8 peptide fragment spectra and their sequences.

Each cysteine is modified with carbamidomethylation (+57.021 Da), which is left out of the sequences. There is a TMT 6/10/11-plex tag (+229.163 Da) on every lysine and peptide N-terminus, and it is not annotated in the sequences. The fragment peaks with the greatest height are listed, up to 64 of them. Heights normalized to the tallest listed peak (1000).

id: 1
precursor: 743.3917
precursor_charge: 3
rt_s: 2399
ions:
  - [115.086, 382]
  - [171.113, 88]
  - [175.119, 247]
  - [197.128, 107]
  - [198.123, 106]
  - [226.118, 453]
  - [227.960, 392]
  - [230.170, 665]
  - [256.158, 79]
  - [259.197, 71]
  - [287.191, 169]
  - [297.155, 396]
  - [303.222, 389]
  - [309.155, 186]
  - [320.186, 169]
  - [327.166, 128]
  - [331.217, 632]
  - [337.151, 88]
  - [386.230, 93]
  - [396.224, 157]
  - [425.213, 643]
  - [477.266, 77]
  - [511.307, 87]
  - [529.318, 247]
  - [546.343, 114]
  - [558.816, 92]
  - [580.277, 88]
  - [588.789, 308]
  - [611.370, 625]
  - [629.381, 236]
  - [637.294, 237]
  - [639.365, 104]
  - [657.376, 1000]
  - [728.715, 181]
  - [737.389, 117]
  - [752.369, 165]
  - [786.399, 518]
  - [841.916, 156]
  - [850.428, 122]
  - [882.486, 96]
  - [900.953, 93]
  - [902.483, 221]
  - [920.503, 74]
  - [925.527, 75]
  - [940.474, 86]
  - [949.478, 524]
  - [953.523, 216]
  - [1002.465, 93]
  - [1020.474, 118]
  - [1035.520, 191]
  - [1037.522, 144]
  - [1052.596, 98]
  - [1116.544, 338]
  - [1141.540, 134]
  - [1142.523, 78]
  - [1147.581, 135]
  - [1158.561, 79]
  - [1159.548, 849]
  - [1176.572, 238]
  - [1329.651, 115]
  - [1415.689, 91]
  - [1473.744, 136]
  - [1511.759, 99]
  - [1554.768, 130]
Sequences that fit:
1. TPTQPQAVPAQSRPDYSR [0.99]
Modified residues: only the fixed ones; Elemental formula: C93[13C]4H155N28[15N]O31; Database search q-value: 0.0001; Species: Drosophila melanogaster
Peak annotations: internal AV at 171.113; y1 at 175.119; internal VP at 197.128; internal QP-28 at 198.123; internal QP at 226.118; tag ion at 230.170; internal PQA at 297.155; a1 at 303.222; internal PTQ-18 at 309.155; internal PTQ at 327.166; b1 at 331.217; internal PQAV at 396.224; y3 at 425.213; b3-18 at 511.307; b3 at 529.318; y10-17(2+) at 580.277; y10(2+) at 588.789; a4 at 629.381; y5 at 637.294; b4-18 at 639.365; b4 at 657.376; prec-18(3+) at 737.389; y14(2+) at 786.399; y15-17(2+) at 841.916; y15(2+) at 850.428; b6 at 882.486; y16(2+) at 900.953; b15(2+) at 902.483; a7 at 925.527; y17-18(2+) at 940.474; y17(2+) at 949.478; b7 at 953.523; b8 at 1052.596; y10-18 at 1158.561; y10-17 at 1159.548; y10 at 1176.572; y12-17 at 1329.651; y14-17 at 1554.768

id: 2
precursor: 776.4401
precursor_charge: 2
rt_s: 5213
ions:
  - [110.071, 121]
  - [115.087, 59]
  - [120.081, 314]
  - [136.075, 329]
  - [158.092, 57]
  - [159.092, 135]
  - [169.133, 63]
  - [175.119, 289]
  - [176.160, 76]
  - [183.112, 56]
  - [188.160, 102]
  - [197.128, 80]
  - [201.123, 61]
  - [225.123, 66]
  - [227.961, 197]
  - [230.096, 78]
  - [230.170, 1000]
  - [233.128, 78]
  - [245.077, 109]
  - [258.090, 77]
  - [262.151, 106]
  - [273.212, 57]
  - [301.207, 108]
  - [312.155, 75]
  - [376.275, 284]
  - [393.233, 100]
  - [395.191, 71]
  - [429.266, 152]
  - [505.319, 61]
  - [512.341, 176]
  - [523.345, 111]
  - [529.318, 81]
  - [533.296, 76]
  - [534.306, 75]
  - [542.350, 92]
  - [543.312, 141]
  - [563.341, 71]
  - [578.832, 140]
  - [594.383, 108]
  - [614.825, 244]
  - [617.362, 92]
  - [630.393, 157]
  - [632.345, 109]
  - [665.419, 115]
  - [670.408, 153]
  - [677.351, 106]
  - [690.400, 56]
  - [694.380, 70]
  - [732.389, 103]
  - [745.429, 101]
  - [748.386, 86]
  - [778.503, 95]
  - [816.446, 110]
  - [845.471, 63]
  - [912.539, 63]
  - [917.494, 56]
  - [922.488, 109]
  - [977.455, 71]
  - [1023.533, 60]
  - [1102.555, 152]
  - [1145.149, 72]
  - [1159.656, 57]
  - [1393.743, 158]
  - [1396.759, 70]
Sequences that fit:
1. YLGMLDTIQIR [0.99]
Modified residues: only the fixed ones; Elemental formula: C67[13C]4H119N16[15N]O19S; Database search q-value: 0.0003; Species: Drosophila melanogaster
Peak annotations: imm(Y) at 136.075; y1-17 at 158.092; y1 at 175.119; tag ion at 230.170; b1 at 393.233; b3 at 563.341; y5 at 630.393; b4 at 694.380; y6 at 745.429; b6 at 922.488; b7 at 1023.533; y10 at 1159.656

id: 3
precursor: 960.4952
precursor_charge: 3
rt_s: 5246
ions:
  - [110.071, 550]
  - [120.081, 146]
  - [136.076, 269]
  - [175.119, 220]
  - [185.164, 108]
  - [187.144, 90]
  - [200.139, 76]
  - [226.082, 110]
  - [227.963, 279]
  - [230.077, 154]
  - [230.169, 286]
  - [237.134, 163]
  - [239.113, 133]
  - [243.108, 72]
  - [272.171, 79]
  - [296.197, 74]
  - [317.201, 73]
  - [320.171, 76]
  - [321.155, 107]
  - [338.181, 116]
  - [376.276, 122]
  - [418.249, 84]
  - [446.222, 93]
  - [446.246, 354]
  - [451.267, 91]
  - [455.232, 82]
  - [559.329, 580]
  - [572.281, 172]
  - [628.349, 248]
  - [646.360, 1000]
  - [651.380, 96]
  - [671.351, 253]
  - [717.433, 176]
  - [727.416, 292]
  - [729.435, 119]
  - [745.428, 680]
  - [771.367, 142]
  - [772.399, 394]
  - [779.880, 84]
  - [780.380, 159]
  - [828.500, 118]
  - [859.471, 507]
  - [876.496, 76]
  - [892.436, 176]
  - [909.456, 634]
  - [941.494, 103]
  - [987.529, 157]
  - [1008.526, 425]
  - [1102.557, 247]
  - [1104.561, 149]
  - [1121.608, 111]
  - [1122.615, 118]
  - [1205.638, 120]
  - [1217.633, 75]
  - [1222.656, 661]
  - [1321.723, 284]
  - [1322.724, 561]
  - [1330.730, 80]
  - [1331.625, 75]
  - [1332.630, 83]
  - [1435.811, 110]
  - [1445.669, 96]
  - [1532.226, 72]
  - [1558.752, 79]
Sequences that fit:
1. SELSVNQDNDNLVTLVHTVSFYR [0.99]
Modified residues: only the fixed ones; Elemental formula: C123[13C]4H200N33[15N]O42; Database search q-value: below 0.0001; Species: Drosophila melanogaster
Peak annotations: imm(H) at 110.071; imm(F) at 120.081; imm(Y) at 136.076; y1 at 175.119; internal DN at 230.077; tag ion at 230.169; internal VH at 237.134; internal HT at 239.113; internal NQ at 243.108; b1 at 317.201; y2-18 at 320.171; y2-17 at 321.155; y2 at 338.181; a2 at 418.249; y7-18(2+) at 446.222; b2 at 446.246; internal TLVH at 451.267; y7(2+) at 455.232; b3 at 559.329; y4 at 572.281; b4-18 at 628.349; b4 at 646.360; y5 at 671.351; a5 at 717.433; b5-18 at 727.416; b5 at 745.428; y6 at 772.399; b6 at 859.471; y7-17 at 892.436; y7 at 909.456; b7 at 987.529; y8 at 1008.526; b8 at 1102.557; y9 at 1121.608; y9 iso1 at 1122.615; y10-17 at 1205.638; y10 at 1222.656; y11 at 1321.723; b10 at 1331.625; b10 iso1 at 1332.630; b11 at 1445.669; b12 at 1558.752

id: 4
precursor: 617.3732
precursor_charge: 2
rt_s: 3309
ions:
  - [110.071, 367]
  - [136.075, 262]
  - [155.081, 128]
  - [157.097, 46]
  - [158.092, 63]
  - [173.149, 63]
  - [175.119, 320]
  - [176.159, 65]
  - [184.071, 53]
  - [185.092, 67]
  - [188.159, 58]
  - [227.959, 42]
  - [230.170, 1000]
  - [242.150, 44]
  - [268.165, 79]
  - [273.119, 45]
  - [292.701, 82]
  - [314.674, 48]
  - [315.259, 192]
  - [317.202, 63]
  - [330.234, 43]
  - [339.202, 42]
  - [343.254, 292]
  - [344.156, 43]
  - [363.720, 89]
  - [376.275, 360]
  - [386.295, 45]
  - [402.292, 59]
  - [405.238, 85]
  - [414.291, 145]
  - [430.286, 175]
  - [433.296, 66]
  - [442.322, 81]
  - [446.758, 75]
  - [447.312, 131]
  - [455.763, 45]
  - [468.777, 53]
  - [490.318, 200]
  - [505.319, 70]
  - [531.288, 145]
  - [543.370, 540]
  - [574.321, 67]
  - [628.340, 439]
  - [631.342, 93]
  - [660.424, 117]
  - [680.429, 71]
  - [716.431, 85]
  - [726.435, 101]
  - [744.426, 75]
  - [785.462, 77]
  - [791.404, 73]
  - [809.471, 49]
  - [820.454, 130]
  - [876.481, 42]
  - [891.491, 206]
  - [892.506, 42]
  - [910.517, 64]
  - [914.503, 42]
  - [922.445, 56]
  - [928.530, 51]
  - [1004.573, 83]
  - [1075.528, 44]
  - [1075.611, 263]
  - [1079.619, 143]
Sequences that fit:
1. LACGLGGK [0.99]
Modified residues: only the fixed ones; Elemental formula: C48[13C]8H98N12[15N]2O14S; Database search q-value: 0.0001; Species: Drosophila melanogaster
Peak annotations: tag ion at 230.170; a1 at 315.259; b1 at 343.254; y1 at 376.275; a2 at 386.295; b2 at 414.291; y2 at 433.296; y3 at 490.318; b3 at 574.321; b4 at 631.342; y5 at 660.424; a5 at 716.431; b5 at 744.426; y6 at 820.454; y7 at 891.491

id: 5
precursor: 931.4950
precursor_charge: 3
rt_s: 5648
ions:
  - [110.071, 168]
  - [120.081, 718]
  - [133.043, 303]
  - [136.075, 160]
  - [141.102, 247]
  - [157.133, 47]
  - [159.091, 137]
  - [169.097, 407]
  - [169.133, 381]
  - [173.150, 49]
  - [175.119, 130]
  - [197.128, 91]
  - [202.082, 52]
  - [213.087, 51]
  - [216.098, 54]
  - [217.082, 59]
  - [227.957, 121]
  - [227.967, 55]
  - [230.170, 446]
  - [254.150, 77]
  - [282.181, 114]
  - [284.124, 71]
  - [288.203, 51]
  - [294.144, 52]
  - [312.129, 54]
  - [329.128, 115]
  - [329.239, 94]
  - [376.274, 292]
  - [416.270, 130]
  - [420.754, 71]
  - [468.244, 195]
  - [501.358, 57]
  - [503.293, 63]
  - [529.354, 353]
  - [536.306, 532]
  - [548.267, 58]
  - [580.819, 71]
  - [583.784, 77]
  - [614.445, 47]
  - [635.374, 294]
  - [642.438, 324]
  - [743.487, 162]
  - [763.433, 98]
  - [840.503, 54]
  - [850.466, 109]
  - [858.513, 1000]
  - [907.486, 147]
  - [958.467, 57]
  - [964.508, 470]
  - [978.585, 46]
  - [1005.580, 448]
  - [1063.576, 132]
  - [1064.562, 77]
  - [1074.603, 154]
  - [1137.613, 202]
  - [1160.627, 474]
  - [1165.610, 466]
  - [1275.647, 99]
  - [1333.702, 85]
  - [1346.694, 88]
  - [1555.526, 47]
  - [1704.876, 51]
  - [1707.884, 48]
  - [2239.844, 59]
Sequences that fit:
1. VSLLTDFCPALADPVGGSQVCK [0.99]
Modified residues: only the fixed ones; Elemental formula: C117[13C]8H204N28[15N]2O37S2; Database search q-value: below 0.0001
Peak annotations: imm(F) at 120.081; imm(C(cam)) at 133.043; internal PA-28 at 141.102; internal PA at 169.097; internal PV-28 at 169.133; internal PV at 197.128; internal GGS at 202.082; internal DP at 213.087; internal SQ at 216.098; internal TD at 217.082; tag ion at 230.170; internal PVG at 254.150; internal PAL at 282.181; internal ADP at 284.124; internal CPA at 329.128; b1 at 329.239; y1 at 376.274; b2 at 416.270; internal PALAD at 468.244; a3 at 501.358; b3 at 529.354; y2 at 536.306; y9(2+) at 580.819; a4 at 614.445; y3 at 635.374; b4 at 642.438; b5 at 743.487; y4 at 763.433; b6-18 at 840.503; y5 at 850.466; b6 at 858.513; y6 at 907.486; y7 at 964.508; b7 at 1005.580; y8 at 1063.576; a8 at 1137.613; y9 at 1160.627; b8 at 1165.610; y10 at 1275.647; b10 at 1333.702; y11 at 1346.694

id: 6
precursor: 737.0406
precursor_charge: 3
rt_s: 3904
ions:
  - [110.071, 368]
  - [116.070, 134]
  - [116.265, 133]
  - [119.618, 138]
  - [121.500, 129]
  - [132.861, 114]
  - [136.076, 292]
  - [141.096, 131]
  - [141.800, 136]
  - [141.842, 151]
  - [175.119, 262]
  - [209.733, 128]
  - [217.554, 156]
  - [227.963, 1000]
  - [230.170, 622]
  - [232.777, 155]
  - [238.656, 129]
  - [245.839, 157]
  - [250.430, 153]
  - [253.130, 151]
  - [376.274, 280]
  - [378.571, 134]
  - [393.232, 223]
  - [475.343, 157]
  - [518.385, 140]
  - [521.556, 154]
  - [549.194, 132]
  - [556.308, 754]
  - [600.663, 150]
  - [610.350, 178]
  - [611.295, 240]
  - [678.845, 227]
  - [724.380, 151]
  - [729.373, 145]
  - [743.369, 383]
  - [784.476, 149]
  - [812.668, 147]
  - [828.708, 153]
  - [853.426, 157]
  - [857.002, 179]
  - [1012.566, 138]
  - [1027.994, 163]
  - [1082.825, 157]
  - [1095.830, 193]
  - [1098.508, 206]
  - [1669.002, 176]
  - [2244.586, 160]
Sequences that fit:
1. SRPGLAANDMNELYCLR [0.90]
Modified residues: only the fixed ones; Elemental formula: C90[13C]4H154N27[15N]O29S2; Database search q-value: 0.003; Species: Drosophila melanogaster
Peak annotations: imm(Y) at 136.076; y1 at 175.119; tag ion at 230.170; b9(2+) at 556.308; b4-17 at 610.350; y4 at 611.295; b11(2+) at 678.845; y5 at 724.380; b12(2+) at 743.369; y6 at 853.426; y8 at 1098.508

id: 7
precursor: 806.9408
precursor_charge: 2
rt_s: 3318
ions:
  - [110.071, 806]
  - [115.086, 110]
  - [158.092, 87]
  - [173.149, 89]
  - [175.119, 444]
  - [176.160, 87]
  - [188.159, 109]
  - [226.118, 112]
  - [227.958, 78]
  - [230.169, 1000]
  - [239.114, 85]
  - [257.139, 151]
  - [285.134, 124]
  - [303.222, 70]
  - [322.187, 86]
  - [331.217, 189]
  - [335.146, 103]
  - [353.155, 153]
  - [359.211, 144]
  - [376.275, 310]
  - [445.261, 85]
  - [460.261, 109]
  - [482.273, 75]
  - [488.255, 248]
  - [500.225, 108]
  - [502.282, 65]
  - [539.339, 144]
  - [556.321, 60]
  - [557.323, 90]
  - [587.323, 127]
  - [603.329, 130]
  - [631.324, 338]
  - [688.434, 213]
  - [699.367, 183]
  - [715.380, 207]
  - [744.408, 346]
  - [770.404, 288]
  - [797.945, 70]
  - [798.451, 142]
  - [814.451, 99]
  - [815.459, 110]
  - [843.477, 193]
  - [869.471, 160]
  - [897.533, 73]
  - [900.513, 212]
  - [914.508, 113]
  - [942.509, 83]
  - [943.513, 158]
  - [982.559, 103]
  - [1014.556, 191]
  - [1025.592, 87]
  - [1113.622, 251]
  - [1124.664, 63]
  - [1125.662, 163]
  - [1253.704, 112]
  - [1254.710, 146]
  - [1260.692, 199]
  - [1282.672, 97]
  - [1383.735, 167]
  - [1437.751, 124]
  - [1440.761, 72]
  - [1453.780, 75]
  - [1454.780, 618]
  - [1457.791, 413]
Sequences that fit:
1. TNGELVACYK [0.99]
Modified residues: only the fixed ones; Elemental formula: C65[13C]8H119N15[15N]2O21S; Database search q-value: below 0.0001; Species: Drosophila melanogaster
Peak annotations: tag ion at 230.169; a1 at 303.222; b1 at 331.217; y1 at 376.275; b2 at 445.261; b3 at 502.282; y2 at 539.339; a4 at 603.329; b4 at 631.324; y3 at 699.367; b5 at 744.408; y4 at 770.404; b6 at 843.477; y5 at 869.471; b7 at 914.508; y6 at 982.559; y9 at 1282.672

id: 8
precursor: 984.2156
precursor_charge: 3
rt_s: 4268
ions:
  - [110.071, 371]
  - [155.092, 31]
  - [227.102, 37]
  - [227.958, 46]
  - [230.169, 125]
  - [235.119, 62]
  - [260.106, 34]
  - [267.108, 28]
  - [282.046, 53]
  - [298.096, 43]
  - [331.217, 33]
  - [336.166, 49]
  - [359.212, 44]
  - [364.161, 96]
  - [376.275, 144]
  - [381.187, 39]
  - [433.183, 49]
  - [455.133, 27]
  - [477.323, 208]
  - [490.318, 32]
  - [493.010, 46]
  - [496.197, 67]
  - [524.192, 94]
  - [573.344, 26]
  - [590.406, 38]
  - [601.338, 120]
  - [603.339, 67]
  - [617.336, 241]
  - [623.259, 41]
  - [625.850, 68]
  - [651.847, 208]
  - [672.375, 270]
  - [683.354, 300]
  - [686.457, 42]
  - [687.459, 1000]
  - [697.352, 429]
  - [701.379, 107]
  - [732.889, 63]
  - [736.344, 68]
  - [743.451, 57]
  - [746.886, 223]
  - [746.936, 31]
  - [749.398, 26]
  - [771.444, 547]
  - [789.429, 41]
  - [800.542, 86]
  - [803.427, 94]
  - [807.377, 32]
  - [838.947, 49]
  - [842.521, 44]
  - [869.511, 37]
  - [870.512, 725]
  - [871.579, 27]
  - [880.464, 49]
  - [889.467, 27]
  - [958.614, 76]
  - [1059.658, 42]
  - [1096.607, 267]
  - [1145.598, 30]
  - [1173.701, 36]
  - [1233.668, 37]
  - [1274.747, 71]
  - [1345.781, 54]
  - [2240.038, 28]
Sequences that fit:
1. ELEAVVPEHCVIATNTSAIPITK [0.99]
Modified residues: only the fixed ones; Elemental formula: C125[13C]8H222N30[15N]2O40S; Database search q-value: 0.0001; Species: Drosophila melanogaster
Peak annotations: imm(H) at 110.071; internal PE at 227.102; tag ion at 230.169; internal CV at 260.106; internal EH at 267.108; internal HC at 298.096; a1 at 331.217; b1 at 359.212; internal PEH at 364.161; y1 at 376.275; y2 at 477.323; internal PEHC at 524.192; a3 at 573.344; y3 at 590.406; b3 at 601.338; b9(2+) at 617.336; internal PEHCV at 623.259; b4 at 672.375; y4 at 687.459; b10(2+) at 697.352; internal PEHCVI at 736.344; a5 at 743.451; b11(2+) at 746.886; b5 at 771.444; y5 at 800.542; b12(2+) at 803.427; b13(2+) at 838.947; a6 at 842.521; b6 at 870.512; y6 at 871.579; b14-18(2+) at 880.464; b14(2+) at 889.467; y7 at 958.614; y8 at 1059.658; b8 at 1096.607; y9 at 1173.701; b9 at 1233.668; y10 at 1274.747; y11 at 1345.781

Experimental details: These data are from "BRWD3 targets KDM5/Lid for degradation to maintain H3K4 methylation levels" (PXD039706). The sample analysed here came from Drosophila melanogaster. Sample details: material: embryos; time: 18-24 h after egg laying; extract: anti-HA immunoprecipitation; mixed conditions: BRWD3-HA IP and Oregon-R control IP, 3 replicates each. Proteins were proteolysed with trypsin. Measured on Orbitrap Fusion (HCD).